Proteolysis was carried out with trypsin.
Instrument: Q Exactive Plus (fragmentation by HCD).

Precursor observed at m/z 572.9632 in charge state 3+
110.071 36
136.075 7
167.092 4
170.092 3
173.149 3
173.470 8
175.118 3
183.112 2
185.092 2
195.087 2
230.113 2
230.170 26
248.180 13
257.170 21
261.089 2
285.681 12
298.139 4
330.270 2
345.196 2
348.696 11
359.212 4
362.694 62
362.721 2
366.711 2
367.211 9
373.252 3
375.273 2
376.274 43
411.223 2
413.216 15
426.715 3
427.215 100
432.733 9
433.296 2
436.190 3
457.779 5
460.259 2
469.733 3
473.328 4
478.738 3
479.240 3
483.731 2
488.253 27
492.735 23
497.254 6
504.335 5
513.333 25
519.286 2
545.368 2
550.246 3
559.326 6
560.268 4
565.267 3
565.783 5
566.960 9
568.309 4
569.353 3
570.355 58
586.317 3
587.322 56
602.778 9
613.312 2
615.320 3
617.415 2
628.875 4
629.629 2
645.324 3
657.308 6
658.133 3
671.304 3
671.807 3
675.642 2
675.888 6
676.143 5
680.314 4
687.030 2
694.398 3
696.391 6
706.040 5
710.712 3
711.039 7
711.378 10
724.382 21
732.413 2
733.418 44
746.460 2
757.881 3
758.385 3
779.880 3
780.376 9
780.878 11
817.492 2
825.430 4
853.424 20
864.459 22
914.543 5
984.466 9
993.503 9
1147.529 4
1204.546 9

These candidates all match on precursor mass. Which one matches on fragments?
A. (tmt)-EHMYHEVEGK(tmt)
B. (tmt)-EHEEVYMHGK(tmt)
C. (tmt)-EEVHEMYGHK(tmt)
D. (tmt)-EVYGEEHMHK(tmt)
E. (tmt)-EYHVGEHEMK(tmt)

Choice C, (tmt)-EEVHEMYGHK(tmt).

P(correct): 99%
Explained peaks:
  427.215 b5^2
  362.694 b4^2
  570.355 y3
  587.322 b3
  733.418 y4
  376.274 y1
  110.071 imm. H
  488.253 b2
  230.170 tag ion
  513.333 y2
  492.735 b6^2
  864.459 y5
  724.382 b4
  257.170 y2^2
  853.424 b5
  285.681 y3^2
  984.466 b6
  566.960 precursor-H2O^3
  432.733 y5^2
  367.211 y4^2
  602.778 b8^2
  993.503 y6
  1204.546 b8
  136.075 imm. Y
  559.326 a3
  497.254 y6^2
  565.783 y7^2
  1147.529 b7
  825.430 a5
  359.212 b1
  167.092 GH-CO internal
  615.320 y8^2
  565.267 b7-H2O^2
  671.807 b9^2+i
  671.304 b9^2
  460.259 a2
  483.731 b6-H2O^2
  261.089 EM internal
  195.087 GH internal